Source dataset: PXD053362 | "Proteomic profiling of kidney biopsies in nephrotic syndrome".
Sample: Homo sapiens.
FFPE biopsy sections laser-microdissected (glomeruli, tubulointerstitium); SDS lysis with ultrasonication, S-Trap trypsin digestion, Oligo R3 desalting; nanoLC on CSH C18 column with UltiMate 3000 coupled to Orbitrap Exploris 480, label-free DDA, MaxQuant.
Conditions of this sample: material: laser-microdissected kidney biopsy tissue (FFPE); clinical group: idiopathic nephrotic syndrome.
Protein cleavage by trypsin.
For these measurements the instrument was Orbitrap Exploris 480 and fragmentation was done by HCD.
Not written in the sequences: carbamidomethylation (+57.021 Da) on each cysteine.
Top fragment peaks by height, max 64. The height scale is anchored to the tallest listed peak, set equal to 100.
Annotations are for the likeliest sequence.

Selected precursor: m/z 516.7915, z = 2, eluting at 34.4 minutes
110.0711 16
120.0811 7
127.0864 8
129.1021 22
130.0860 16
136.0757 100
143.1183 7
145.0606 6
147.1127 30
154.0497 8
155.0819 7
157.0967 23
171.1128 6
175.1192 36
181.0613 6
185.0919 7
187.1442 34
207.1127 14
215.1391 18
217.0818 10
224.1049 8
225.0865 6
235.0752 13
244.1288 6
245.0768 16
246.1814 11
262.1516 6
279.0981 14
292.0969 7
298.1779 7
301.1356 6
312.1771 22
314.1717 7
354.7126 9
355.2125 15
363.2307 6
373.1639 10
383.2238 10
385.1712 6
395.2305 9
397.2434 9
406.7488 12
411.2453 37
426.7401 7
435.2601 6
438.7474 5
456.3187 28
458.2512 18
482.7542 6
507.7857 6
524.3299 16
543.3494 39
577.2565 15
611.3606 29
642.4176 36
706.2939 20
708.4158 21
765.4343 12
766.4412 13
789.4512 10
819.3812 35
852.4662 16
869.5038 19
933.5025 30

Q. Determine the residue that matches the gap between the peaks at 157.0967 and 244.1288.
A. That is a gap of 87.0321, so it matches serine (S) (residue mass 87.0320).

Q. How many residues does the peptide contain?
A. It contains 10 residues.

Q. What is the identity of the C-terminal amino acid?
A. Lysine, written K.

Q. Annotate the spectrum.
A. {"y1 +K": 147.1127, "y2 +V": 246.1814, "y4 +PL": 456.3187, "y5 +S": 543.3494, "y6 +V": 642.4176, "y7 +M[Oxidation]": 789.4512, "y7 2+": 395.2305, "y8 2+ +S": 438.7474, "y9 +G": 933.5025, "b2 +VG": 157.0967, "b3 +S": 244.1288, "y1-NH3": 130.0860, "y7-CH4SO 2+": 363.2307, "y8-CH4SO 2+": 406.7488, "y9-CH4SO": 869.5038, "y9-H2O 2+": 458.2512, "a2": 129.1021, "p-H2O 2+": 507.7857, "internal GSM[Oxidation]": 292.0969, "internal SPL": 298.1779, "internal VSPL": 397.2434}

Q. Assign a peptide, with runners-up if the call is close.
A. VGSM[Oxidation]VSPLVK (firm)

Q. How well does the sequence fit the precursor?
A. The theoretical m/z is 516.7915, which gives an error of -0.1 ppm.

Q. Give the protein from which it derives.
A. Organic anion transporter 3 (SLC22A8, Q8TCC7), residues 455 to 464.

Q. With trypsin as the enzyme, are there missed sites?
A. The peptide contains none.

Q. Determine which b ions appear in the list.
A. b2 and b3.